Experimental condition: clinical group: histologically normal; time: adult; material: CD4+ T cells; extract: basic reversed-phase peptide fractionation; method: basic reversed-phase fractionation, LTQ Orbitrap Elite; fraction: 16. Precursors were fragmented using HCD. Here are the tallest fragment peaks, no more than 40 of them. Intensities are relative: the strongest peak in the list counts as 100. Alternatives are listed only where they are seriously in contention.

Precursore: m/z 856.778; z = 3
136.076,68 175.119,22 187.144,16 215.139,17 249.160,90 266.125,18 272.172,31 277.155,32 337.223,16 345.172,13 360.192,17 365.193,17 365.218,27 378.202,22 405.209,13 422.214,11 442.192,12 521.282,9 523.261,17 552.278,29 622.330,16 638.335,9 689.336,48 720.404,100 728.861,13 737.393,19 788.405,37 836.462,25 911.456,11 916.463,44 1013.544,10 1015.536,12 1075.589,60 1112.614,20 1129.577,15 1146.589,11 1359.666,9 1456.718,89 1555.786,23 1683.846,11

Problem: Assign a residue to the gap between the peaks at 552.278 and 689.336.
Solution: gap=137.058; residue=histidine (H); residue mass=137.059

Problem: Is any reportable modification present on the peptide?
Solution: Modifications to report: none.

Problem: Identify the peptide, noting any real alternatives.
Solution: YITLTGVHQVPTENVQVHFTER - firm, 99%

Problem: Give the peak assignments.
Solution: 249.160: a2, 1456.718: y12, 136.076: immonium Y, 689.336: y5, 916.463: y7, 788.405: y6, 277.155: b2, 552.278: y4, 1555.786: y13, 175.119: y1, 378.202: b3, 1112.614: b10, 266.125: internal HQ, 365.193: internal VHQ, 360.192: b3-18, 215.139: internal IT, 187.144: internal IT-28, 1129.577: y9, 345.172: y5^2, 405.209: y3, 728.861: y12^2, 1015.536: y8, 442.192: internal PTEN, 422.214: internal GVHQ, 1146.589: y20^2, 1683.846: y14, 1013.544: b9, 1359.666: y11

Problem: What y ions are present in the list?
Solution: y1, y3, y4, y5, y6, y7, y8, y9, y11, y12, y13, y14 and y20.

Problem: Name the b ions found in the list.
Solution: b2, b3, b9 and b10.

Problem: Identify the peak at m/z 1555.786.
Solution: It is y13 at m/z 1555.786: the last 13 residues (VPTENVQVHFTER), charge 1+.